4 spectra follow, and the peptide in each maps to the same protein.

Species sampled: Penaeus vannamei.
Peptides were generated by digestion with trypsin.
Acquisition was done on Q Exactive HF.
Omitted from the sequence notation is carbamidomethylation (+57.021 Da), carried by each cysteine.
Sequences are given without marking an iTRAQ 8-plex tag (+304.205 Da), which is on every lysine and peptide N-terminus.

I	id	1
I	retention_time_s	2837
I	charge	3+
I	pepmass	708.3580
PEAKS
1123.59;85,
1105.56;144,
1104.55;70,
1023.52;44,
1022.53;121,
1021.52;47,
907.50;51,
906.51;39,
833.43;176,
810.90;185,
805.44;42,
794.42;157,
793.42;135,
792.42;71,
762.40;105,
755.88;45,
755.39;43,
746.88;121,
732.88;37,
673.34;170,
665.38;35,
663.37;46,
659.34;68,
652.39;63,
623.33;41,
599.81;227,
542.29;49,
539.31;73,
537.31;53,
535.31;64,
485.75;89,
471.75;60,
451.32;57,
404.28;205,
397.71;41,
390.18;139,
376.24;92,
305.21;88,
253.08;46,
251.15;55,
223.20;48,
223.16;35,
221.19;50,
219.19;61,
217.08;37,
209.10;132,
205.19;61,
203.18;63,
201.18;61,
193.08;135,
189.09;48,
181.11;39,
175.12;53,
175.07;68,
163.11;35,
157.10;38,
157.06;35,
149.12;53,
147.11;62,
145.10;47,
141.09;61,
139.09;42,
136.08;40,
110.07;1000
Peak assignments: 390.18 y3; 762.40 b6; 833.43 b7; 485.75 b8++; 542.29 b9++; 599.81 b10++; 673.34 b11++; 746.88 b12++; 810.90 b13++; 805.44 a7; 110.07 Imm-H; 136.08 Imm-Y
Interpretation: AAGGSNAHLDFFQIHAY [high]

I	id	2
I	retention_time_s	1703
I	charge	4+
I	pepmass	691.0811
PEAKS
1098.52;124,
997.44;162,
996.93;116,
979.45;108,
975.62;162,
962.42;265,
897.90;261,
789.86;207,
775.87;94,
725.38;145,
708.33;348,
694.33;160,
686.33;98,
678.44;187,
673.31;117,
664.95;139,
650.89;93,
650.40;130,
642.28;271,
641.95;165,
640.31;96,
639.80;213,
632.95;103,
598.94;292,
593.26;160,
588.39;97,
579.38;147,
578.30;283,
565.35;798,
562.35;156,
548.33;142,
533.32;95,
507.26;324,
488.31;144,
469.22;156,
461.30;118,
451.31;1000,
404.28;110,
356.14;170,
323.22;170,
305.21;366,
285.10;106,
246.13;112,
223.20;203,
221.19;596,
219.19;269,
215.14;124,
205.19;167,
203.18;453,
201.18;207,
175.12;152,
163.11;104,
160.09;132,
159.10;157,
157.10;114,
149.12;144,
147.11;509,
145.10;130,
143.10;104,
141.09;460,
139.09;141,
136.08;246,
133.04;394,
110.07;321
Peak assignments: 451.31 y1; 565.35 y2; 678.44 y3; 507.26 b2; 578.30 b3; 725.38 b4; 639.80 b9++; 708.33 b10++; 789.86 b11++; 897.90 b13++; 598.94 b13+++; 962.42 b14++; 641.95 b14+++; 548.33 y2-NH3; 110.07 Imm-H; 133.04 Imm-C(cam); 136.08 Imm-Y; 642.28 b14+++ M+1
Interpretation: SDAFSNTHNHYTDECLNK [high]

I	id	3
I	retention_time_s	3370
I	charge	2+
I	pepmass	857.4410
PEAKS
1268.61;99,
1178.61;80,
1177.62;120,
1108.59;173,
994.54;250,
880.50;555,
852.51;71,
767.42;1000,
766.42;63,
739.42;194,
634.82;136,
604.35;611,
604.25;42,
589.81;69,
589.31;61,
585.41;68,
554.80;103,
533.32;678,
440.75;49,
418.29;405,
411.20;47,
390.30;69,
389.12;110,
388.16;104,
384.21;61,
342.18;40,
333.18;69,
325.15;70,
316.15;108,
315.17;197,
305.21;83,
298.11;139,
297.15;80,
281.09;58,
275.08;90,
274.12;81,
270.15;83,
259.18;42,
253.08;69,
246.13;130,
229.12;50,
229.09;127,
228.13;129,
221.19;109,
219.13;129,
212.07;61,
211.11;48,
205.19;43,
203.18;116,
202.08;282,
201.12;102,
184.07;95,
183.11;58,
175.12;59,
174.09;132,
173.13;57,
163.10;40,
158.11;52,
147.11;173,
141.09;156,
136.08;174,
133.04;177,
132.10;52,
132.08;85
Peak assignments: 132.10 y1; 219.13 y2; 333.18 y3; 418.29 b1; 533.32 b2; 604.35 b3; 767.42 b4; 880.50 b5; 994.54 b6; 1108.59 b7; 1268.61 b8; 201.12 y2-H2O; 315.17 y3-H2O; 316.15 y3-NH3; 390.30 a1; 739.42 a4; 852.51 a5; 174.09 NS-CO internal; 184.07 NS-H2O internal; 202.08 NS internal; 228.13 IN internal; 229.09 NN internal; 246.13 CL-CO internal; 274.12 CL internal; 275.08 NC internal; 388.16 NCL internal; 389.12 NNC internal; 133.04 Imm-C(cam); 136.08 Imm-Y
Interpretation: LDAYINNCLNSL [high]

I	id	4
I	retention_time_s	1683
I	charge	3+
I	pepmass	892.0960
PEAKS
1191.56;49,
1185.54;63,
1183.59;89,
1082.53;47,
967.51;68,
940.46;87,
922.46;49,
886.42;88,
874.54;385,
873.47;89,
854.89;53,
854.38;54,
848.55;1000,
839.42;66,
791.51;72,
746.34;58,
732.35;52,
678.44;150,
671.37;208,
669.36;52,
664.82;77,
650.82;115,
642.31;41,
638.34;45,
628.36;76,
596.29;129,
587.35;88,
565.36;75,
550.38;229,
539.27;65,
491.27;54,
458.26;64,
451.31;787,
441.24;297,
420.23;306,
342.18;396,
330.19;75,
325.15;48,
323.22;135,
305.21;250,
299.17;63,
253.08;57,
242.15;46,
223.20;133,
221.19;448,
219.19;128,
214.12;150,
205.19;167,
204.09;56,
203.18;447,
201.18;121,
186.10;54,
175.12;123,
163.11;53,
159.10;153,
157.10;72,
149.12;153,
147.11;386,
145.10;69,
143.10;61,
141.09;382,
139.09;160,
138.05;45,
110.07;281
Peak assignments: 451.31 y1; 565.36 y2; 678.44 y3; 967.51 y5; 1082.53 y6; 1183.59 y7; 420.23 b1; 491.27 b2; 638.34 b3; 839.42 b5; 940.46 b6; 539.27 b7++; 1191.56 b8; 596.29 b8++; 664.82 b9++; 746.34 b10++; 854.38 b12++; 922.46 b6-H2O; 886.42 prec-NH3+++; 110.07 Imm-H
Interpretation: DAFSNTHNHYTDECLNK [high]

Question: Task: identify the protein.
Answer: GH5 family protein GH5E (C7M84_015683, A0A423SQ44).

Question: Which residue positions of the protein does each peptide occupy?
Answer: LDAYINNCLNSL (205-216), SDAFSNTHNHYTDECLNK (301-318), DAFSNTHNHYTDECLNK (302-318), AAGGSNAHLDFFQIHAY (319-335).

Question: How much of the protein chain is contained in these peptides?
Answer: 47 of its 428 residues (11%).